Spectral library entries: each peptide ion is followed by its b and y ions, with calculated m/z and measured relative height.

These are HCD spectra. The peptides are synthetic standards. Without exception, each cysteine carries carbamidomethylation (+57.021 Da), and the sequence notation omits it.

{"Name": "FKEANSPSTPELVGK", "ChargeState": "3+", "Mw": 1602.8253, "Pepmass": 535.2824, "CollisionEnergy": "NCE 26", "mz": [147.113,204.134,276.171,295.650,303.203,321.695,339.166,372.219,387.693,405.213,416.287,431.209,464.261,476.250,481.733,507.777,530.259,545.329,590.293,642.382,677.325,728.886,743.430,830.462,861.410,927.515,962.458], "h": [3,21,13,2,9,79,12,14,9,4,9,5,54,4,3,6,3,6,8,100,30,1,17,18,7,11,7], "annotation": ["y1","y2","b2","b5++","y3","y6++","b6++","y7++","b7++","b3","y4","b8++","y9++","b4","b9++","y10++","b10++","y5","b5","y6","b6","y14++","y7","y8","b8","y9","b9"]}

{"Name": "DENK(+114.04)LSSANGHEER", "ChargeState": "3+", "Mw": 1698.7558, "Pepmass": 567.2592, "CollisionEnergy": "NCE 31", "mz": [175.119,245.077,285.635,304.162,314.146,359.120,371.167,406.686,433.204,450.202,480.225,493.718,550.260,570.263,601.258,627.284,671.329,714.342,728.350,741.327,812.365,888.406,899.397,986.429,1099.513], "h": [13,27,9,9,9,5,11,16,15,27,3,95,100,14,12,26,30,7,28,28,12,4,13,22,10], "annotation": ["y1","b2","y4++","y2","y5++","b3","y6++","y7++","y3","y8++","b8++","y9++","y10++","y4","b4","y5","y11++","b5","y12++","y6","y7","b7","y8","y9","y10"]}

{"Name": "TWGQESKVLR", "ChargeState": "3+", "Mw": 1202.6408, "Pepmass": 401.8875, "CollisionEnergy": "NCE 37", "mz": [175.119,258.187,288.134,288.203,301.703,366.224,387.271,430.253,458.764,515.272,515.366,602.398,731.441,859.500,916.521], "h": [100,3,8,54,9,3,68,2,13,3,27,74,58,5,19], "annotation": ["y1","y4++","b2","y2","y5++","y6++","y3","y7++","y8++","b9++","y4","y5","y6","y7","y8"]}

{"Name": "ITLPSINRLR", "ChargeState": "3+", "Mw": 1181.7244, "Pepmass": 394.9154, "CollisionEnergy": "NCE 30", "mz": [175.119,215.139,288.203,379.735,428.262,484.804,535.327,558.347,758.463,855.516], "h": [7,11,2,4,100,51,61,1,3,9], "annotation": ["y1","b2","y2","y6++","y7++","y8++","y9++","y4","y6","y7"]}

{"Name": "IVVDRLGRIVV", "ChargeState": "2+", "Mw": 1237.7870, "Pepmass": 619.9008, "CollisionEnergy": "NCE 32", "mz": [118.086,213.160,217.155,312.228,406.777,455.285,464.290,486.340,511.827,513.825,543.361,561.361,563.359,583.356,656.445,696.440,1026.642], "h": [3,35,9,2,100,36,4,2,11,6,6,29,5,6,11,1,1], "annotation": ["y1","b2","y2","b3","y7++","b8++","y8++","y4","b9++","y9++","y5","b10++","y10++","b5","y6","b6","y9"]}

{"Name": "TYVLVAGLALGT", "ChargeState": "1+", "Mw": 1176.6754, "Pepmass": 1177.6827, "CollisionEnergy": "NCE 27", "mz": [265.118,290.171,364.187,477.271,531.314,576.339,602.351,647.376,704.398,817.482,888.519,1001.603,1058.625], "h": [6,4,19,29,6,23,10,27,47,58,100,17,5], "annotation": ["b2","y3","b3","b4","y6","b5","y7","b6","b7","b8","b9","b10","b11"]}